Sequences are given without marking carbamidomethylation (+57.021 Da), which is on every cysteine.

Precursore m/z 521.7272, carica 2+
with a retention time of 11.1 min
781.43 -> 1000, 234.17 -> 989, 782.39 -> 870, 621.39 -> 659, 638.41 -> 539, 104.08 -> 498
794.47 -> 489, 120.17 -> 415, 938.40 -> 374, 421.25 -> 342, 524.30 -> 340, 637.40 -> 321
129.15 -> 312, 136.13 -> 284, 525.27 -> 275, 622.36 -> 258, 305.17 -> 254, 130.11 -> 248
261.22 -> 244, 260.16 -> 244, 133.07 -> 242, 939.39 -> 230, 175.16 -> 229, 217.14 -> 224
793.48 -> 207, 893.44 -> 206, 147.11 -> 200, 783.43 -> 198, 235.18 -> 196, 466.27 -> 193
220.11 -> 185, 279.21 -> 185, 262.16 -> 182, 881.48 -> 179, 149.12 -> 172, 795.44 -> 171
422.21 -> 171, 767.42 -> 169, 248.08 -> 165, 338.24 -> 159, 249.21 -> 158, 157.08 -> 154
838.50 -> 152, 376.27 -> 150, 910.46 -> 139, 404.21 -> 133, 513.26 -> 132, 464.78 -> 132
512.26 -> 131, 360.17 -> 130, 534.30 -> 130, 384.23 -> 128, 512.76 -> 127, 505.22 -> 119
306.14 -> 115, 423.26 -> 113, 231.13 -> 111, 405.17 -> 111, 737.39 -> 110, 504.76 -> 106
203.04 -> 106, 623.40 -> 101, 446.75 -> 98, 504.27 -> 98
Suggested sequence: NFCSLCGGK
Chance of being right: 99%
Alternative assignments: -
Modifications: only the fixed ones; Precursor mass error: +2.5 ppm; Explained intensity: 33%; From protein: Uncharacterized protein (Nmar_1031, A9A3J5); Protein positions: 97-105; Taxon: Nitrosopumilus maritimus; Measured neutral mass: 1041.440 Da
Fragment ions:
Imm-F	120.17
y1-H2O+	129.15
y1+	147.11
a2+	234.17
y3+	261.22
b2+	262.16
b3-H2O+ or y4-NH3+	404.21
y4+	421.25
b3+	422.21
y8++	464.78
p-H2O++	512.76
y5+	534.30
y6+	621.39
y7+	781.43
y8-H2O+	910.46

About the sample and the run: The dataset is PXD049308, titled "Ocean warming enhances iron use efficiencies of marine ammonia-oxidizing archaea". Organism: Nitrosopumilus maritimus SCM1. The study asks how growth temperature and iron availability interact to shape iron requirements and iron use efficiency in the marine ammonia-oxidizing archaeon Nitrosopumilus maritimus SCM1. Cultures were grown at 23, 27 and 32 °C under low-iron (250 nM) and high-iron (1.25 µM) conditions, and whole-cell proteomes were compared. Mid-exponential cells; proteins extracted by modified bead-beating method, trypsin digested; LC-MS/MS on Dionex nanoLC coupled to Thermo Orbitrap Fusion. The digest was prepared with trypsin. Instrument: Orbitrap Fusion. MS2 resolution: low (0.5 m/z tolerance).